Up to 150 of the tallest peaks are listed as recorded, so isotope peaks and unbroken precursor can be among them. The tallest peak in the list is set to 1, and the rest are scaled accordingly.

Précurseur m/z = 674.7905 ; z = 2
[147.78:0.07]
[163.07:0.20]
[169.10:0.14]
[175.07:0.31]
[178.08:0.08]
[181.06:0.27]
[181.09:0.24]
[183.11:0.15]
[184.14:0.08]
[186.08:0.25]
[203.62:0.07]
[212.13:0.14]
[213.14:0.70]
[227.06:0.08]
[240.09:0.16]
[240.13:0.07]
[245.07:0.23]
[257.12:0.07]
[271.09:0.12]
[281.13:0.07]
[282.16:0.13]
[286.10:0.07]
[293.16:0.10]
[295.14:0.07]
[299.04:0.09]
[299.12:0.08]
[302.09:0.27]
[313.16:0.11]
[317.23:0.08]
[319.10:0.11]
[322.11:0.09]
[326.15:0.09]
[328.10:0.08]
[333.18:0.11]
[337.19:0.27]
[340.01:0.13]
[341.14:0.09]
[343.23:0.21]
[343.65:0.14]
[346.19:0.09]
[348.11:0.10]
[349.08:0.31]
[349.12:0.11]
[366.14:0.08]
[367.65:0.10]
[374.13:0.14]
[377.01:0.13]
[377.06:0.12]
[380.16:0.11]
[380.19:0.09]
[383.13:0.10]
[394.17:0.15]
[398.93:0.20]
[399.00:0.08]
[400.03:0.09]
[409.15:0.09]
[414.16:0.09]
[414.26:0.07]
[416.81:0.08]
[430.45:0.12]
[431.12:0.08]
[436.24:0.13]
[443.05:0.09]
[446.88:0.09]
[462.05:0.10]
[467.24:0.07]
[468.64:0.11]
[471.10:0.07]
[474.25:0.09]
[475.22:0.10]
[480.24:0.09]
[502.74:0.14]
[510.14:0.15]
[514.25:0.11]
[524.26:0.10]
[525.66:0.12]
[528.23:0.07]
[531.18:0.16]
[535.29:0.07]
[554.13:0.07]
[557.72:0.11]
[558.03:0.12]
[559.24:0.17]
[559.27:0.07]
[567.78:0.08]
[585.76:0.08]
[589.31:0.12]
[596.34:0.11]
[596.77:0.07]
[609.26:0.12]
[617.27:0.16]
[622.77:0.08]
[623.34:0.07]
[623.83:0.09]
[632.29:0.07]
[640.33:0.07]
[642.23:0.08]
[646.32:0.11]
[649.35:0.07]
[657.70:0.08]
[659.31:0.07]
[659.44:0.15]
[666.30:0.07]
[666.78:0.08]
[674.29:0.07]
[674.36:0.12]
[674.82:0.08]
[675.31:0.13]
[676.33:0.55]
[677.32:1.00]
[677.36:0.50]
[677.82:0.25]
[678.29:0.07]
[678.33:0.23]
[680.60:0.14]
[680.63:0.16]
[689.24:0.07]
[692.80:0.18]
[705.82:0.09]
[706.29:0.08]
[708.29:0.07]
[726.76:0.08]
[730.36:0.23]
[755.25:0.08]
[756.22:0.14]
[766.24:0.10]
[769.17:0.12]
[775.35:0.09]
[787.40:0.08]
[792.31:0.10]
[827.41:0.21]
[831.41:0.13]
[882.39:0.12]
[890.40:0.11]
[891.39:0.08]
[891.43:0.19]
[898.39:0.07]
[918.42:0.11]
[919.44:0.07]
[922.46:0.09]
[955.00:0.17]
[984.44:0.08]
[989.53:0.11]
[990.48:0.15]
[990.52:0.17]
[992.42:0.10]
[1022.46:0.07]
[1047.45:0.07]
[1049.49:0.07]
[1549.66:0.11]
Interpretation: DADESTGSGDAPVK [fairly high]
PTMs: none
Molecular formula: C53H85N15O26
Theoretical neutral mass: 1347.5790 Da
Bond coverage: 8 of 13
Observed mass: 1347.566 Da
Assigned peaks: 302.09 b3; 337.19 y7²⁺; 343.23 y3; 414.26 y4; 431.12 b4; 524.26 y11²⁺; 617.27 y13²⁺; 730.36 y8; 831.41 y9; 918.42 y10; 1047.45 y11

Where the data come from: The sample: treatment: dexamethasone. Proteolysis: trypsin. Fragmentation mode: CID.